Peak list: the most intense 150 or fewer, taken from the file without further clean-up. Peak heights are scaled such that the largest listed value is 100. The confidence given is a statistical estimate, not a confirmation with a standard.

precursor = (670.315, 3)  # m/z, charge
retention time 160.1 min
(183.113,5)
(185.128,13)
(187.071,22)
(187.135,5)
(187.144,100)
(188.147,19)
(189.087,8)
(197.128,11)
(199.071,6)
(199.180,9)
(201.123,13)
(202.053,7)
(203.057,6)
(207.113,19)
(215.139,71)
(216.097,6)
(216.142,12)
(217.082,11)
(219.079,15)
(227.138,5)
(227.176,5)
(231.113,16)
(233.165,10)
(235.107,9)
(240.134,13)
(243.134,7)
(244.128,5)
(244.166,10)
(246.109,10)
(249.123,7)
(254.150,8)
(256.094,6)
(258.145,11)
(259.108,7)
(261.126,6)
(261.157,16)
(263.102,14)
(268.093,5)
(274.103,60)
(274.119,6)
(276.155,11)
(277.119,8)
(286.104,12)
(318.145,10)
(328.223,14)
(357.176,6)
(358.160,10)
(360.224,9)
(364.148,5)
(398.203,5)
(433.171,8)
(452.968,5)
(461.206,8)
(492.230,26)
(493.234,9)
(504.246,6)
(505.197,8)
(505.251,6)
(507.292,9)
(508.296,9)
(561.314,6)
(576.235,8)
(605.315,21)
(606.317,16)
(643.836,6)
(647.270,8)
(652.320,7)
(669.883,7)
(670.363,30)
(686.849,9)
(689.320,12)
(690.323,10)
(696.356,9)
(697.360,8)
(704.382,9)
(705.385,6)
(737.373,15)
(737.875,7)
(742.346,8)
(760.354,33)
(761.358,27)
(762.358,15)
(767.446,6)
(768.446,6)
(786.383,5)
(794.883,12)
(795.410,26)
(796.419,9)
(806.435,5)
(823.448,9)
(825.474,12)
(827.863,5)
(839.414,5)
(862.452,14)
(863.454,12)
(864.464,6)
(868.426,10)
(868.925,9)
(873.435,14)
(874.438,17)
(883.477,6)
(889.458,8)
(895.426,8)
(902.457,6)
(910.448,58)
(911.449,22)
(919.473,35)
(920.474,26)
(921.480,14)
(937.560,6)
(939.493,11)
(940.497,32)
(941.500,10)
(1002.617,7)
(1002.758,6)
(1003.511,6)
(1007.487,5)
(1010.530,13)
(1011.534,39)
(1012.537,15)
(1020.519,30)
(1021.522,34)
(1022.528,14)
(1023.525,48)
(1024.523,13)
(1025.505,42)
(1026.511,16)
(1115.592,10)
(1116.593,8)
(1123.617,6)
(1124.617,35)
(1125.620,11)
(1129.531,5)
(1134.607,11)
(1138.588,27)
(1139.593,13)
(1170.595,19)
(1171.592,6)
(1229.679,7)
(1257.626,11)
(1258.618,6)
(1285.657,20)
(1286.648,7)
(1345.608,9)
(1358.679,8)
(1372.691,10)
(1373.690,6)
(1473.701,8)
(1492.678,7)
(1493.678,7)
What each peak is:
m/z 227.138: y2-NH3
m/z 244.166: y2
m/z 246.109: a3
m/z 256.094: b3-H2O
m/z 274.103: b3
m/z 504.246: y8-H2O²⁺
m/z 686.849: y11²⁺
m/z 737.373: y12²⁺
m/z 737.875: y12²⁺ M+1
m/z 794.883: y13²⁺
m/z 823.448: y6
m/z 868.426: y14²⁺
m/z 868.925: y14²⁺ M+1
m/z 1007.487: y8-H2O
m/z 1025.505: y8
m/z 1026.511: y8 M+1
m/z 1138.588: y9
m/z 1139.593: y9 M+1
m/z 1285.657: y10
m/z 1372.691: y11
m/z 1373.690: y11 M+1
Assignment: SGEFDTSFLDSFRFEKP
Probability correct: 99%
Formula: C92H129N21O30 | Cleavages seen: 9 of 16 | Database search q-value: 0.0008 | Source protein: Biotin carboxylase (accC, Q8KG13) | Protein positions: 431-447 | Species: Chlorobaculum tepidum | Neutral mass: 2007.923 Da
Another precursor seems to contribute: TLLAGDFLFVNK (2+, m/z 669.38): b2 215.139, y2 261.157, b3 328.223, y3 360.224, y4 507.292, y6 767.446, y8 939.493, y9 1010.530, y10 1123.617

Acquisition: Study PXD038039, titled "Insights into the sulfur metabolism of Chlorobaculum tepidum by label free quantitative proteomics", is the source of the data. Species of origin: Chlorobaculum tepidum TLS. Conditions of this sample: material: whole cell lysate; time: 20 hours post incubation. The digestion used trypsin. Precursor fragmentation: HCD.